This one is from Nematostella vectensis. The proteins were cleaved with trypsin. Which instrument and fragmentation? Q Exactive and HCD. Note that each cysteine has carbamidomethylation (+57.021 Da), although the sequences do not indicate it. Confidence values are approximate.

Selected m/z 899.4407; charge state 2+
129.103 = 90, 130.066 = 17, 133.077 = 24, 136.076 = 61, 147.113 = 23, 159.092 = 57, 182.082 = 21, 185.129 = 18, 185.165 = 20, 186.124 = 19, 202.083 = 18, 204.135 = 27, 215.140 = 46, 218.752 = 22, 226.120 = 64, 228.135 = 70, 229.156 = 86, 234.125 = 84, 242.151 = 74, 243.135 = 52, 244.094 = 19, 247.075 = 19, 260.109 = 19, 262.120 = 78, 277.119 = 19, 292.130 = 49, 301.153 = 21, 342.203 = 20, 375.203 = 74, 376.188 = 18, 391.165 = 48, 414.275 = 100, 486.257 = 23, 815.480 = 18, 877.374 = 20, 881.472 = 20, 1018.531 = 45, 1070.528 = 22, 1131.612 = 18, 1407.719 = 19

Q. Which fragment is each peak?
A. 147.113 -> y1+ +K; 204.135 -> y2+ +G; 414.275 -> y4+ +PL; 1018.531 -> y9+; 1131.612 -> y10+ +L; 1407.719 -> y12+ +EF; 262.120 -> b2+ +NF; 391.165 -> b3+ +E; 129.103 -> y1-H2O+; 186.124 -> y2-H2O+; 877.374 -> b7-H2O+; 234.125 -> a2+; 375.203 -> internal-LNF; 376.188 -> internal-FLD

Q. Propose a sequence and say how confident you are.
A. NFEEFLDDLNFPLGK
Confidence: 0.99

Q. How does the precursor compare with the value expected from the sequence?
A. The computed m/z is 899.4383; the error is therefore +2.6 ppm.

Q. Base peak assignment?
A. m/z 414.275 = y4+; the last 4 residues (PLGK), charge 1+.

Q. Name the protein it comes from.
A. Uncharacterized protein (NEMVEDRAFT_v1g239405, A7RMN6), residues 285 to 299.